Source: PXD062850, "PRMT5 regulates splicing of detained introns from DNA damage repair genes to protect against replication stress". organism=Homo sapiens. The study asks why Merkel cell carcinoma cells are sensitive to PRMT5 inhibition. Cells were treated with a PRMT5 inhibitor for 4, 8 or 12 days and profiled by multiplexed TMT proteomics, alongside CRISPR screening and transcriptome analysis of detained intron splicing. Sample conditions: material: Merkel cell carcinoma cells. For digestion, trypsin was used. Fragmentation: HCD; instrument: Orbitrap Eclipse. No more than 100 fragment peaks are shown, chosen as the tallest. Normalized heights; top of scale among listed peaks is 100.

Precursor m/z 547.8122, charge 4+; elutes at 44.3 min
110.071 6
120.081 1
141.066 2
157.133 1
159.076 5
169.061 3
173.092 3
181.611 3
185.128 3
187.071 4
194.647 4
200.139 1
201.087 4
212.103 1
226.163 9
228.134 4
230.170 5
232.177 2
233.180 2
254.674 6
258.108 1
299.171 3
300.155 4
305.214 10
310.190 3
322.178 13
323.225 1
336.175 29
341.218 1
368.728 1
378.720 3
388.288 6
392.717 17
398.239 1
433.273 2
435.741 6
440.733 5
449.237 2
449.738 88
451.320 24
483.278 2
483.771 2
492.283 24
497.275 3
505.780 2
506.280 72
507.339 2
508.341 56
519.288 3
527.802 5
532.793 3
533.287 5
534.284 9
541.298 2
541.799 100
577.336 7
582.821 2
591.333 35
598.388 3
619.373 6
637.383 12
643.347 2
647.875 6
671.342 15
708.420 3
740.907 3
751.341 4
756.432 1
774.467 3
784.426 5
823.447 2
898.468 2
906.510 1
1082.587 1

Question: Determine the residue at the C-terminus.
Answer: That is lysine (K).

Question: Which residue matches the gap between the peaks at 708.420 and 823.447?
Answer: Observed 115.027, residue mass 115.027, matched to aspartate (D).

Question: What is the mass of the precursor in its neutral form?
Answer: Mass (neutral) 2187.220 Da, computed as (m/z − 1.00728) × 4.

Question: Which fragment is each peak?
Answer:
mz,ion
451.32,y1
226.16,y1 2+
508.34,y2
254.67,y2 2+
637.38,y3
708.42,y4
823.45,y5
534.28,b2
671.34,b3
336.18,b3 2+
784.43,b4
392.72,b4 2+
898.47,b5
449.74,b5 2+
506.28,b6 2+
1082.59,b7
541.80,b7 2+
591.33,b8 2+
647.88,b9 2+
740.91,b11 2+
619.37,y3-H2O
310.19,y3-H2O 2+
440.73,b5-H2O 2+
497.28,b6-H2O 2+
532.79,b7-H2O 2+
533.29,b7-NH3 2+
582.82,b8-NH3 2+
643.35,a3
756.43,a4
157.13,internal LA-CO
159.08,internal AD-CO
173.09,internal AE-CO
185.13,internal LA
187.07,internal AD
200.14,internal IN-CO
201.09,internal AE
228.13,internal IN
258.11,internal ADA
299.17,internal NLA
300.16,internal LAD
341.22,internal INL
398.24,internal NLAV
110.07,immonium H
305.21,cleaved tag

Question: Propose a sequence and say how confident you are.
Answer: [TMTpro]-NDHINLAVLADAEGK[TMTpro] [99%]

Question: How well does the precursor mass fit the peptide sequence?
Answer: Theory gives m/z 547.8109; the error is then +2.4 ppm.